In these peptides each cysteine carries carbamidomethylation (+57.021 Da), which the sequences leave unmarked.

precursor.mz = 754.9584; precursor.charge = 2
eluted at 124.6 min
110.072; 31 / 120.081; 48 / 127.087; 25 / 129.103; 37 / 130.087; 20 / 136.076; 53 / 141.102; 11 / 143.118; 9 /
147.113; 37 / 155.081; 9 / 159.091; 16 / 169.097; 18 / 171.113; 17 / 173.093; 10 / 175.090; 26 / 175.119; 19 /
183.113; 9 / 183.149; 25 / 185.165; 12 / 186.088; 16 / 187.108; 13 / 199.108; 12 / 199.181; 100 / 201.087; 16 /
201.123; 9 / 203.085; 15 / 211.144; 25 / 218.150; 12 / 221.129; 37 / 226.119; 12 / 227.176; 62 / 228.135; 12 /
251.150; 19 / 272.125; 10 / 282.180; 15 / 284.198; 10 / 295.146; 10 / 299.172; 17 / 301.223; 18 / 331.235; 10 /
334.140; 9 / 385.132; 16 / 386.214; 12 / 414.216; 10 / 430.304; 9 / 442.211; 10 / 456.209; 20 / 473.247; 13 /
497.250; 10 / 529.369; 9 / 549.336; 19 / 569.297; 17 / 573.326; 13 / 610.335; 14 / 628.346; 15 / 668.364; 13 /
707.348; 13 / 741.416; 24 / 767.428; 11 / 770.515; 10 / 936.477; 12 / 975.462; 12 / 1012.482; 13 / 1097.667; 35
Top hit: LIGQPTEGAIVVLAK (firm, 99%)
Modifications: none
Mass error: +3.2 ppm
Backbone bonds with an ion: 9 of 14
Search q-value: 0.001
Neutral mass: 1507.902 Da
Fragment assignments: 147.113 (y1), 218.150 (y2), 331.235 (y3), 430.304 (y4), 529.369 (y5), 770.515 (y8), 1097.667 (y11), 549.336 (y11²⁺), 227.176 (b2), 284.198 (b3), 129.103 (y1-H2O), 130.087 (y1-NH3), 201.123 (y2-NH3), 199.181 (a2), 299.172 (IGQ internal), 456.209 (QPTE internal), 569.297 (PTEGAI internal)

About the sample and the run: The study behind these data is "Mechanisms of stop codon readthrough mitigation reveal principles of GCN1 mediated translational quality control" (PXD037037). The study's record names Caenorhabditis elegans and Homo sapiens. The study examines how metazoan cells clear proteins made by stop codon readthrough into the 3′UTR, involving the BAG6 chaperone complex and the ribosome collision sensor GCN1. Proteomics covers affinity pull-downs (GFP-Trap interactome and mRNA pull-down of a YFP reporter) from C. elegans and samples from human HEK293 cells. The protease used was trypsin. Setup: Q Exactive HF, HCD.